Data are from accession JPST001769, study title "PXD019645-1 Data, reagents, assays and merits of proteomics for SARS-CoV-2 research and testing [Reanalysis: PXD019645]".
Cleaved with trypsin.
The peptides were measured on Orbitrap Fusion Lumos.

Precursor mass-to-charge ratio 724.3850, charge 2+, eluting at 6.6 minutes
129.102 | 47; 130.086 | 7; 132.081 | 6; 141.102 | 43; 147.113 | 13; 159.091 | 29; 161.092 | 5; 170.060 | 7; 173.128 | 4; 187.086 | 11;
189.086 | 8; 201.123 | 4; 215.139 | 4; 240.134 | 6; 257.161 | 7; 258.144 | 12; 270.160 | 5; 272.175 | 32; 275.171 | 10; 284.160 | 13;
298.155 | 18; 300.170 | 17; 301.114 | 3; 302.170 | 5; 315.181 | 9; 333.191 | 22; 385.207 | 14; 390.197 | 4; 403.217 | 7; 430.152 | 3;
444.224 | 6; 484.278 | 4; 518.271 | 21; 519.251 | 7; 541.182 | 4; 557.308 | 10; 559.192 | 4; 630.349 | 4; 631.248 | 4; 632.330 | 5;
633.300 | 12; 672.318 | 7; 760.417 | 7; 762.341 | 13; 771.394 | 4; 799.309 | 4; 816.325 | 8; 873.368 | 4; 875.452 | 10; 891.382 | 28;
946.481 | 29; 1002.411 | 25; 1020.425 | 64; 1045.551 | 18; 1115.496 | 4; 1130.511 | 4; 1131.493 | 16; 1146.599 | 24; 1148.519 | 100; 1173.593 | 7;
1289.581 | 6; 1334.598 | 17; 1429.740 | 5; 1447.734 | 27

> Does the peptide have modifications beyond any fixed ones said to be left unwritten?
The answer is no.

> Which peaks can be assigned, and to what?
y1 = 147.113; y2 = 275.171; y3 = 390.197; y5 = 632.330; y6 = 760.417; y7 = 875.452; y8 = 946.481; y9 = 1045.551; y10 = 1146.599; y11^2 = 630.349; b2 = 189.086; b3 = 302.170; b4 = 403.217; b11 = 1173.593; y1-18 = 129.102; y1-17 = 130.086; y2-18 = 257.161; y2-17 = 258.144; b3-18 = 284.160; b4-18 = 385.207; b5-18 = 484.278; a2 = 161.092

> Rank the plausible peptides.
1. TSLTVADKIEDQK: 99%

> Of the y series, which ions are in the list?
y1, y2, y3, y5, y6, y7, y8, y9, y10 and y11.

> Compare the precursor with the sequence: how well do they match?
A theoretical m/z of 724.3856 puts the error at -0.8 ppm.

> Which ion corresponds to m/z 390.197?
The ion at m/z 390.197 is y3, corresponding to the last 3 residues (DQK), charge 1+.

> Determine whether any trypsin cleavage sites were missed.
1, on the C-terminal side of K8.